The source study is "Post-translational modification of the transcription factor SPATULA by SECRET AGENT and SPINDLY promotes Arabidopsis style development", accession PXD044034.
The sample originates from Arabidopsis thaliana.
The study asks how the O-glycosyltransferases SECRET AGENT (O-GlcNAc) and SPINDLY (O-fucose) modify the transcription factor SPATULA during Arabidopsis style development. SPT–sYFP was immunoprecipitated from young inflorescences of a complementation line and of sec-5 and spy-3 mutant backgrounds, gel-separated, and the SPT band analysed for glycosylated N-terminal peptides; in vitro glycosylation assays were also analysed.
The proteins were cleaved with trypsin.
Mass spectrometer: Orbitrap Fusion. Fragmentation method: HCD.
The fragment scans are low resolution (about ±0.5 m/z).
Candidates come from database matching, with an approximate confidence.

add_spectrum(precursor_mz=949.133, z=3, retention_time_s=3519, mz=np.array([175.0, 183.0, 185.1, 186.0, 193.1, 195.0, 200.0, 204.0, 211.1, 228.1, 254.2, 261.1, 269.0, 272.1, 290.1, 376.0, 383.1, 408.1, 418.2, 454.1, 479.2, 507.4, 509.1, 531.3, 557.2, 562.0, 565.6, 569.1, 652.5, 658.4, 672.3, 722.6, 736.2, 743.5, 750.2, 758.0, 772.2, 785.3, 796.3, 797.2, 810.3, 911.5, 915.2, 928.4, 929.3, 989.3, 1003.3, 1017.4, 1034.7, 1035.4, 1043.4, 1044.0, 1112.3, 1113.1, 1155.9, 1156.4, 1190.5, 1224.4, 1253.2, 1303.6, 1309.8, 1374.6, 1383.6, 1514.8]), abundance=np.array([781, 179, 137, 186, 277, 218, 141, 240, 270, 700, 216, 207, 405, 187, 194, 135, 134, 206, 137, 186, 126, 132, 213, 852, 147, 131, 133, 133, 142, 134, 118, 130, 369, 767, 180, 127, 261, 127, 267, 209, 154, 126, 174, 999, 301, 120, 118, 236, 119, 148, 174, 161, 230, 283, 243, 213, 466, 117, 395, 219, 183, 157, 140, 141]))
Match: LNIGHSNANITGEQALFDGQPDLKDR and a sodium ion in place of a proton (+21.982 Da), position not fixed by the fragments - 0.90
Assigned peaks: y1 175.0, a2 200.0, b2-NH3 211.1, b2 228.1, y2-H2O 272.1, y2 290.1, y3 418.2, y4 531.3, y11²⁺ 652.5, b13²⁺ 672.3, b7 or b14²⁺ 736.2, y25³⁺ or y8-NH3 911.5, y8 928.4, y8 M+1 929.3, b10-NH3 1017.4, y9 1043.4, y20²⁺ 1112.3, y21²⁺ 1155.9, y10 1190.5, y22²⁺ 1224.4, y23²⁺ 1253.2, y11 1303.6, y24²⁺ 1309.8, y12 1374.6